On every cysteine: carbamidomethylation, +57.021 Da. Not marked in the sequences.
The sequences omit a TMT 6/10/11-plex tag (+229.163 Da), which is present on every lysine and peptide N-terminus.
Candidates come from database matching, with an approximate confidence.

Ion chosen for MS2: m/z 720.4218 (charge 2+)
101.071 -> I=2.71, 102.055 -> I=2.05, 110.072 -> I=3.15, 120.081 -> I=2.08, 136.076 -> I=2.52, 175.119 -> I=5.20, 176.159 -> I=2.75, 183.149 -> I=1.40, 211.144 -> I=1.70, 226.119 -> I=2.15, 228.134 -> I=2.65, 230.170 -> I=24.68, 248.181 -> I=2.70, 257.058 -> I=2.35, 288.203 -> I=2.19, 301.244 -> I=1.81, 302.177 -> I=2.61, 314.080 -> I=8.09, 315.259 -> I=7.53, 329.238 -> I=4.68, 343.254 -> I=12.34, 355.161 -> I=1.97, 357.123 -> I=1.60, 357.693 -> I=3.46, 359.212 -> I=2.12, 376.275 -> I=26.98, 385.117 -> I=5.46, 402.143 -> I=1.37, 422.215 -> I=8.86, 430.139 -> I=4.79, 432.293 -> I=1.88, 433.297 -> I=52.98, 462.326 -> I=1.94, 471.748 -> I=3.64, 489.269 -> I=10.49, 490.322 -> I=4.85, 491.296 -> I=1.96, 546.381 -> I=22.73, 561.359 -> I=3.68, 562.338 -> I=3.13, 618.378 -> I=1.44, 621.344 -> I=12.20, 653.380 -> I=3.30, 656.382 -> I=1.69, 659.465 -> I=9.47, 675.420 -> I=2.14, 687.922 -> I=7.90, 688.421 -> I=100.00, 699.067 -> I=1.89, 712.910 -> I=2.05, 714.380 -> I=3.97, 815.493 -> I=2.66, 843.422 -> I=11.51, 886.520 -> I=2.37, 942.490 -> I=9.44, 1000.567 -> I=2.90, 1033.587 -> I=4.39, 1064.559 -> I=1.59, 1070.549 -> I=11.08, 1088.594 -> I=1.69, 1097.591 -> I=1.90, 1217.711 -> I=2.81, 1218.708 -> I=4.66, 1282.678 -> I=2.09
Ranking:
- IFAGM(ox)LADK, probability 99%
Calculated mass: 1438.8260 Da
Share of listed intensity explained: 44%
Cleavages seen: 8 of 8
Annotation:
376.275 y1
491.296 y2
562.338 y3
675.420 y4
1097.591 y8
343.254 b1
490.322 b2
561.359 b3
618.378 b4
1064.559 b8
886.520 y7-CH4SO
1033.587 y8-CH4SO
1000.567 b8-CH4SO
315.259 a1
462.326 a2
688.421 p-CH4SO++
120.081 Imm-F
230.170 tag ion

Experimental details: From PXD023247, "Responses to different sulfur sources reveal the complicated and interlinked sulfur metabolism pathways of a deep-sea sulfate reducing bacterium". Taxon: Oceanidesulfovibrio marinus. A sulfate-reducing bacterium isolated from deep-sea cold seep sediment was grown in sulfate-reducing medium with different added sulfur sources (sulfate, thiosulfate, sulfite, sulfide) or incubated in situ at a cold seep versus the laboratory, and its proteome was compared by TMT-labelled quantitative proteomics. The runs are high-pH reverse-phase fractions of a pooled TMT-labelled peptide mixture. Recorded for this sample: run type: fraction series; strain: CS1; material: cells. The proteins underwent trypsin digestion. Acquired on Q Exactive Plus with HCD.